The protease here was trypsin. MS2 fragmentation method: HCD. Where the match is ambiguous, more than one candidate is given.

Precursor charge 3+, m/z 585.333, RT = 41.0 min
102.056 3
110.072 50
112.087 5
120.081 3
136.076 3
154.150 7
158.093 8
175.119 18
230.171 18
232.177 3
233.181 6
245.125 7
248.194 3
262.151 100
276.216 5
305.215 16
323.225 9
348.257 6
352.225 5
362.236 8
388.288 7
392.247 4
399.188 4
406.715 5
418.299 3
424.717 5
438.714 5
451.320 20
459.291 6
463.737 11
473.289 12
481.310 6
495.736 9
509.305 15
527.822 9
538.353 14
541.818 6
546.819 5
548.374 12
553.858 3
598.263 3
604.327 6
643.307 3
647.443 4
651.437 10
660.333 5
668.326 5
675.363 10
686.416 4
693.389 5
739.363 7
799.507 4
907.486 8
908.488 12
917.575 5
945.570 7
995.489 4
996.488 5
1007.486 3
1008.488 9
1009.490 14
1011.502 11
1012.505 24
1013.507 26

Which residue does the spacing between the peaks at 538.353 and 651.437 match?
The residue mass of leucine or isoleucine (L/I) is 113.084, which matches the gap of 113.084.

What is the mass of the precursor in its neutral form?
1752.977 Da, where the mass equals 3 times (m/z − 1.00728).

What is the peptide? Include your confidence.
[TMTpro]-SM[Oxidation]EAHNILSK[TMTpro]
Match confidence: near certain

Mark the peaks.
E immonium 102.056; H immonium 110.072; cleaved tag 305.215; b1 392.247; b5++ 438.714; y1 451.320; b6++ 495.736; y2 538.353; b3-CH4SO 604.327; y3 651.437; b3 668.326; b4-CH4SO 675.363; b4 739.363

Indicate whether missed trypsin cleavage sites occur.
Zero missed sites.